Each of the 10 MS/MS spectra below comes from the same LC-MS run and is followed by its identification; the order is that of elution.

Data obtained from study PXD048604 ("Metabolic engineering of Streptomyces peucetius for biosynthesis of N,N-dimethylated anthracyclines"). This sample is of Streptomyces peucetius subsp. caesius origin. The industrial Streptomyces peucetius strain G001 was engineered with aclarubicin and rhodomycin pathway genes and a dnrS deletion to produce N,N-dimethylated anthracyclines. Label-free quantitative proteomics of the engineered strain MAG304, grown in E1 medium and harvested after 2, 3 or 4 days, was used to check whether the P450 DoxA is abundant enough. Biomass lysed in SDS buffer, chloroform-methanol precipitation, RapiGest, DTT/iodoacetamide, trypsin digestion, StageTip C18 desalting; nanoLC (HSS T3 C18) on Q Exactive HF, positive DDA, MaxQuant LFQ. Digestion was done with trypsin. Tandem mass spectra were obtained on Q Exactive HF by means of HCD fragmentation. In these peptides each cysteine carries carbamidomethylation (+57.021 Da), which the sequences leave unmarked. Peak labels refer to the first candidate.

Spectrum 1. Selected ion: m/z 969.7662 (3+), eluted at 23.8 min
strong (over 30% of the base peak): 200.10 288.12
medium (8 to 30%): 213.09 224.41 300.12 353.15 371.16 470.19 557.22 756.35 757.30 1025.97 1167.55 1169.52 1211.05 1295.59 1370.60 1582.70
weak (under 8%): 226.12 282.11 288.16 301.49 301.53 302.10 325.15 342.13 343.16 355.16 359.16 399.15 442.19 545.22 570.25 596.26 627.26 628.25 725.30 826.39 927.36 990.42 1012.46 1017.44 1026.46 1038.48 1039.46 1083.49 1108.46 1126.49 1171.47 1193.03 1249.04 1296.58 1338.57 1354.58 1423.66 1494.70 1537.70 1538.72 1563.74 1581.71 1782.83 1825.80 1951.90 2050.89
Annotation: 288.12 is y3+, 359.16 is y4+, 545.22 is y6+, 757.30 is y8+, 1171.47 is y12+, 1370.60 is y14+, 1582.70 is y16+, 1169.52 is y24++, 1354.58 is y28++, 200.10 is b2+, 570.25 is b6+, 1537.70 is b16+, 927.36 is y10-H2O+, 1083.49 is y22-H2O++, 1108.46 is b12-H2O+, 213.09 is int PD, 226.12 is int QP, 282.11 is int PDS-H2O, 300.12 is int PDS, 302.10 is int DEG, 342.13 is int PDE, 355.16 is int PGAE, 371.16 is int PDSA, 399.15 is int PDEG, 470.19 is int PDEGA, 557.22 is int PGAESD
Interpretation: AQPDSAPGAESDAKPDAKPESTPDEGAPGD
How sure: highly likely

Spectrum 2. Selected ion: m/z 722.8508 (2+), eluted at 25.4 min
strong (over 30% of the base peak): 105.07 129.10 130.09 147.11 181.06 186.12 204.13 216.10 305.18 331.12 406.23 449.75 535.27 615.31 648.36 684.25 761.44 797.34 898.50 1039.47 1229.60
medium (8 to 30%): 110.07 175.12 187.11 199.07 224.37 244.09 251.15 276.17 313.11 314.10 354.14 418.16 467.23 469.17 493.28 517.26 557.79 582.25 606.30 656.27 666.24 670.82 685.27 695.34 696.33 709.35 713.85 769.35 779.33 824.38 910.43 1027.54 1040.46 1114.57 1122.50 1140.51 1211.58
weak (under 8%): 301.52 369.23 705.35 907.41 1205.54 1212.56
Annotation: 147.11 is y1+, 204.13 is y2+, 305.18 is y3+, 406.23 is y4+, 535.27 is y5+, 648.36 is y6+, 761.44 is y7+, 898.50 is y8+, 449.75 is y8++, 1027.54 is y9+, 1114.57 is y10+, 557.79 is y10++, 1229.60 is y11+, 615.31 is y11++, 216.10 is b2+, 331.12 is b3+, 418.16 is b4+, 684.25 is b6+, 797.34 is b7+, 910.43 is b8+, 1039.47 is b9+, 129.10 is y1-H2O+, 130.09 is y1-NH3+, 186.12 is y2-H2O+, 187.11 is y2-NH3+, 517.26 is y5-H2O+, 1211.58 is y11-H2O+, 606.30 is y11-H2O++, 670.82 is y12-NH3++, 199.07 is b2-NH3+, 313.11 is b3-H2O+, 314.10 is b3-NH3+, 666.24 is b6-H2O+, 779.33 is b7-H2O+, 1122.50 is b10-H2O+, 656.27 is a6+, 769.35 is a7+, 713.85 is prec-H2O++, 244.09 is int QD, 251.15 is int HL, 354.14 is int SEH, 467.23 is int SEHL, 469.17 is int DSEH, 493.28 is int EHLL, 110.07 is immonium H
Interpretation: SQDSEHLLETTGK
How sure: almost certain

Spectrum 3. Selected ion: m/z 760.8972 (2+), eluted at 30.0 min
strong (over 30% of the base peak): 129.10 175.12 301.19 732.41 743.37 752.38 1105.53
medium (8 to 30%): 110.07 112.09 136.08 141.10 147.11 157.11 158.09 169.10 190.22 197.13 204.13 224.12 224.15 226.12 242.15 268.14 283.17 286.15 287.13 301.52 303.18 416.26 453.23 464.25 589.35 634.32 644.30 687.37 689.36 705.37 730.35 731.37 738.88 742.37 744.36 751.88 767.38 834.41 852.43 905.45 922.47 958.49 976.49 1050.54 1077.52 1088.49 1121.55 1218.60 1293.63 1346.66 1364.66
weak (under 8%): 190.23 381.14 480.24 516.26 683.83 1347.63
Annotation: 175.12 is y1+, 303.18 is y2+, 416.26 is y3+, 687.37 is y6+, 958.49 is y9+, 1121.55 is y10+, 1293.63 is y12+, 1364.66 is y13+, 634.32 is b6+, 705.37 is b7+, 834.41 is b8+, 905.45 is b9+, 453.23 is b9++, 976.49 is b10+, 1105.53 is b11+, 1218.60 is b12+, 1346.66 is b13+, 157.11 is y1-H2O+, 158.09 is y1-NH3+, 286.15 is y2-NH3+, 1347.63 is y13-NH3+, 1088.49 is b11-NH3+, 751.88 is prec-H2O++, 752.38 is prec-NH3++, 242.15 is int LQ, 112.09 is immonium R-NH3, 136.08 is immonium Y
Interpretation: RAATYAAEAAELQR
How sure: almost certain

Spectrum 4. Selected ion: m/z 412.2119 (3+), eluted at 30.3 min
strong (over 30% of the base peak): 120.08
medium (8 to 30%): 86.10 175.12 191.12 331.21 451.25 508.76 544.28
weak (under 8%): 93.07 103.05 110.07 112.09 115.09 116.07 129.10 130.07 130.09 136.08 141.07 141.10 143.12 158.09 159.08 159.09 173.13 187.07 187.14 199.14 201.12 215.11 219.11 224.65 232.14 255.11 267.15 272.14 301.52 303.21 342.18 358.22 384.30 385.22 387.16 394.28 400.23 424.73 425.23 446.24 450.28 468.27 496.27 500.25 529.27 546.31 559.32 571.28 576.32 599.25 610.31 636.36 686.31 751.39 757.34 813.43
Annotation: 175.12 is y1+, 232.14 is y2+, 331.21 is y3+, 446.24 is y4+, 559.32 is y5+, 358.22 is y6++, 451.25 is y8++, 508.76 is y9++, 544.28 is y10++, 219.11 is b2+, 158.09 is y1-NH3+, 215.11 is y2-NH3+, 500.25 is y9-NH3++, 191.12 is a2+, 159.08 is int AD-CO, 187.07 is int AD, 272.14 is int DR, 385.22 is int DRL, 86.10 is immonium L/I, 112.09 is immonium R-NH3, 120.08 is immonium F
Interpretation: FADADRLDVGR
How sure: almost certain

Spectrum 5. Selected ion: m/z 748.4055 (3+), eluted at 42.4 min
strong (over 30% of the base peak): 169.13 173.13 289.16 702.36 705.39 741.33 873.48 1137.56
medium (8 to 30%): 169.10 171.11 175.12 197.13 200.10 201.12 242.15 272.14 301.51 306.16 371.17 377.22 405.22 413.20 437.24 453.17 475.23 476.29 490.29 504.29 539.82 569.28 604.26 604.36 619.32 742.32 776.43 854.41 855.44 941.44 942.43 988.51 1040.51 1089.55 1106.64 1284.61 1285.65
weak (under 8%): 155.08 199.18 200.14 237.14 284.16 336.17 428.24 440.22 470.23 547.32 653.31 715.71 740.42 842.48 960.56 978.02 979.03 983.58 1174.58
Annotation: 175.12 is y1+, 289.16 is y2+, 475.23 is y4+, 741.33 is y6+, 371.17 is y6++, 854.41 is y7+, 941.44 is y8+, 1040.51 is y9+, 1137.56 is y10+, 569.28 is y10++, 988.51 is y17++, 197.13 is b2+, 405.22 is b4+, 504.29 is b5+, 619.32 is b6+, 1106.64 is b10+, 978.02 is b18++, 272.14 is y2-NH3+, 842.48 is b8-H2O+, 169.13 is a2+, 169.10 is int PA, 237.14 is int HV, 284.16 is int PVS, 306.16 is int PAH, 453.17 is int HEAD
Interpretation: VPAHVDKIVFPVSIHEADNR
How sure: almost certain
Probably co-isolated: TVEGASGNWGPVTDPATGAVTTR (3+, m/z 748.70): 201.12 is b2+, 547.32 is y5+, 705.39 is y7+, 776.43 is y8+, 873.48 is y9+, 1089.55 is y11+

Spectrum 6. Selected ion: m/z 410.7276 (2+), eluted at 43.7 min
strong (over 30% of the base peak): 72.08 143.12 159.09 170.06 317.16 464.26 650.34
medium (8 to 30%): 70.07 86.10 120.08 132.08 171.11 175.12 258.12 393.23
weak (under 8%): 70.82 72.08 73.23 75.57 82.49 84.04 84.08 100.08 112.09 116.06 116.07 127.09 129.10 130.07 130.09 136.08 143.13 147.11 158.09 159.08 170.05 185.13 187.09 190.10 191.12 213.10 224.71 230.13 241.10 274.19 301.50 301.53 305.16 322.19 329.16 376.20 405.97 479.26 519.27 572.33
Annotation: 175.12 is y1+, 322.19 is y2+, 393.23 is y3+, 464.26 is y4+, 650.34 is y5+, 171.11 is b2+, 158.09 is y1-NH3+, 305.16 is y2-NH3+, 376.20 is y3-NH3+, 317.16 is y5-NH3++, 143.12 is a2+, 230.13 is int WA-CO, 258.12 is int WA, 329.16 is int WAA, 72.08 is immonium V, 112.09 is immonium R-NH3, 120.08 is immonium F, 159.09 is immonium W
Interpretation: AVWAAFR
How sure: almost certain

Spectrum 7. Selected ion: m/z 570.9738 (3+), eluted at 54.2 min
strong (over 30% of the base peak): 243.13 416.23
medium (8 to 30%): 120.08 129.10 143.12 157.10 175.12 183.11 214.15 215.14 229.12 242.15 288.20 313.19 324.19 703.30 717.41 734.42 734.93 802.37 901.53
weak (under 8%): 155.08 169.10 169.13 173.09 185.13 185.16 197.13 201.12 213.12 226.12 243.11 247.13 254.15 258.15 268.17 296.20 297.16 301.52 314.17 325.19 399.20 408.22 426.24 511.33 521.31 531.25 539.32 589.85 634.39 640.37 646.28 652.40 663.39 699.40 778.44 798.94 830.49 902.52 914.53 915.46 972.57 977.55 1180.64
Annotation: 175.12 is y1+, 416.23 is y4+, 531.25 is y5+, 646.28 is y6+, 703.30 is y7+, 802.37 is y8+, 915.46 is y9+, 157.10 is b2+, 258.15 is b3+, 399.20 is y4-NH3+, 778.44 is b9-H2O+, 129.10 is a2+, 268.17 is int PGL, 325.19 is int PGLG, 426.24 is int PGLGT, 539.32 is int PGLGTL
Interpretation: GVTPGLGTLLVGDDPGSR
How sure: almost certain

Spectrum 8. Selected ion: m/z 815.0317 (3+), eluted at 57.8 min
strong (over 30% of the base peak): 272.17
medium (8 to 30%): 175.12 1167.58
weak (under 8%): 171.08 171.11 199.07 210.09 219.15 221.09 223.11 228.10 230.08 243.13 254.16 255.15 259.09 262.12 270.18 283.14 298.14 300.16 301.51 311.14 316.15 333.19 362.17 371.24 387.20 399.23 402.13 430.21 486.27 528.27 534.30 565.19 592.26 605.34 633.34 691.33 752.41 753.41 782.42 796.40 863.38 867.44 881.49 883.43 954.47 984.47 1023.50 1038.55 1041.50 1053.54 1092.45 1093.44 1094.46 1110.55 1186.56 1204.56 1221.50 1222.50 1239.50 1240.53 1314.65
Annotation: 175.12 is y1+, 272.17 is y2+, 387.20 is y3+, 486.27 is y4+, 633.34 is y5+, 796.40 is y6+, 883.43 is y7+, 984.47 is y8+, 1041.50 is y9+, 1204.56 is y10+, 270.18 is b3+, 399.23 is b4+, 528.27 is b5+, 691.33 is b6+, 863.38 is b8+, 1092.45 is b10+, 254.16 is y2-H2O+, 255.15 is y2-NH3+, 1023.50 is y9-H2O+, 1186.56 is y10-H2O+, 1221.50 is b11-H2O+, 1222.50 is b11-NH3+, 171.11 is int GI, 221.09 is int YG, 230.08 is int DN, 243.13 is int IE, 259.09 is int EE, 283.14 is int FY-CO, 300.16 is int GIE, 311.14 is int FY, 362.17 is int FVD, 402.13 is int GDND
Interpretation: VGIEEYGDNDFYGTSYFVDPR
How sure: almost certain

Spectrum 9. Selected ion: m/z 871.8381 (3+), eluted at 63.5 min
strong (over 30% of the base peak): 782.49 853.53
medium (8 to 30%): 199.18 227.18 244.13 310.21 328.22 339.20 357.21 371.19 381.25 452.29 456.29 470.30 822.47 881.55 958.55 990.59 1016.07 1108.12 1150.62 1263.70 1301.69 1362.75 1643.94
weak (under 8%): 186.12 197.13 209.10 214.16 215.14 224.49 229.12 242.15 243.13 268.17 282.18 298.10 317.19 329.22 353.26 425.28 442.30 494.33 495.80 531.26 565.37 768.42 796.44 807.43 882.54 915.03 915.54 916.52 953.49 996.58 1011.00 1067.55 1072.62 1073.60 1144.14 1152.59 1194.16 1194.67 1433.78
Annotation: 317.19 is y3+, 782.49 is y8+, 853.53 is y9+, 990.59 is y10+, 495.80 is y10++, 1150.62 is y11+, 1263.70 is y12+, 1643.94 is y16+, 822.47 is y16++, 915.03 is y18++, 958.55 is y19++, 1016.07 is y20++, 1108.12 is y22++, 1194.16 is y24++, 796.44 is y24+++, 227.18 is b2+, 328.22 is b3+, 470.30 is b5+, 916.52 is b18++, 310.21 is b3-H2O+, 381.25 is b4-H2O+, 452.29 is b5-H2O+, 565.37 is b6-H2O+, 199.18 is a2+, 442.30 is a5+, 186.12 is int GK, 197.13 is int LT-H2O, 209.10 is int HA, 215.14 is int LT, 229.12 is int LD, 244.13 is int TAA, 282.18 is int PLA, 298.10 is int CH, 357.21 is int LTAA, 371.19 is int AALD, 494.33 is int PLAVL
Interpretation: LLTAALDSGKPLAVLCHAPAALLAAR
How sure: almost certain

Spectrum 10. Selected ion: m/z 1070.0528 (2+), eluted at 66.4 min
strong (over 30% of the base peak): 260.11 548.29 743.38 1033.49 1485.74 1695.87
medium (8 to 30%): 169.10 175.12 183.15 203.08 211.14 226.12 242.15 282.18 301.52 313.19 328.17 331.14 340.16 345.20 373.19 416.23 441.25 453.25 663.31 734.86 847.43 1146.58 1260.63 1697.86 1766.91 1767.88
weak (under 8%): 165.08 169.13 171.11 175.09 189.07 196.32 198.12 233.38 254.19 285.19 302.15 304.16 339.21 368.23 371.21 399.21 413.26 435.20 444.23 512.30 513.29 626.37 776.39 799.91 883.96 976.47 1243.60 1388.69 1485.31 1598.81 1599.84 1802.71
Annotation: 175.12 is y1+, 304.16 is y2+, 435.20 is y3+, 548.29 is y4+, 663.31 is y5+, 776.39 is y6+, 847.43 is y7+, 976.47 is y8+, 1033.49 is y9+, 1146.58 is y10+, 1260.63 is y11+, 1388.69 is y12+, 1485.74 is y13+, 743.38 is y13++, 1598.81 is y14+, 799.91 is y14++, 1695.87 is y15+, 1766.91 is y16+, 883.96 is y16++, 203.08 is b2+, 260.11 is b3+, 373.19 is b4+, 444.23 is b5+, 1243.60 is y11-NH3+, 734.86 is y13-NH3++, 175.09 is a2+, 345.20 is a4+, 416.23 is a5+, 169.10 is int AP, 171.11 is int GI, 183.15 is int PL-CO, 189.07 is int MG, 198.12 is int PQ-CO, 211.14 is int PL, 226.12 is int PQ, 242.15 is int GIA, 282.18 is int IAP, 302.15 is int MGI, 339.21 is int LPQ, 340.16 is int PQN, 453.25 is int LPQN
Interpretation: AMGIAPLPQNLGEAIDLMER
How sure: almost certain